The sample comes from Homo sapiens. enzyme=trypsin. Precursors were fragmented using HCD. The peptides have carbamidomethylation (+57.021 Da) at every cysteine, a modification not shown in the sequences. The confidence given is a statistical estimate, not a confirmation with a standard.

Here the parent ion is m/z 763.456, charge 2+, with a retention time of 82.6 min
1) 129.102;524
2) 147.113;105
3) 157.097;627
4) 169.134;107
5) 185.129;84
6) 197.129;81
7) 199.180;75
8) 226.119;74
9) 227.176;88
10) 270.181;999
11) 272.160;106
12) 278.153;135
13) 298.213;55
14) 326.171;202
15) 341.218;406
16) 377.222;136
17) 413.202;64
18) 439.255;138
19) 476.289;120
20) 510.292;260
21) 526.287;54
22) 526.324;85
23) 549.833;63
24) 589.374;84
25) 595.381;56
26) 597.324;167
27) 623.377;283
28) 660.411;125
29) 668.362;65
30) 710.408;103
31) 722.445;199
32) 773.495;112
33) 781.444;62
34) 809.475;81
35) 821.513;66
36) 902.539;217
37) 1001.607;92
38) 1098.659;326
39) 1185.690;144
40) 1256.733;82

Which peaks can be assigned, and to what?
a1	129.102
y1	147.113
b1	157.097
int PV-CO	169.134
int LA	185.129
int PV	197.129
b2	270.181
int LAS	272.160
y2	278.153
int LAL	298.213
int PVE	326.171
b3	341.218
y3	377.222
int SPVE	413.202
int PVEL	439.255
y4	476.289
int PVELA	510.292
y10²⁺	549.833
y5	589.374
int PVELAL	623.377
y6	660.411
y7	773.495
y8	902.539
y9	1001.607
y10	1098.659
y11	1185.690
y12	1256.733

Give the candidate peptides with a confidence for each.
  (carb)-ILASPVELALVVMK [99%]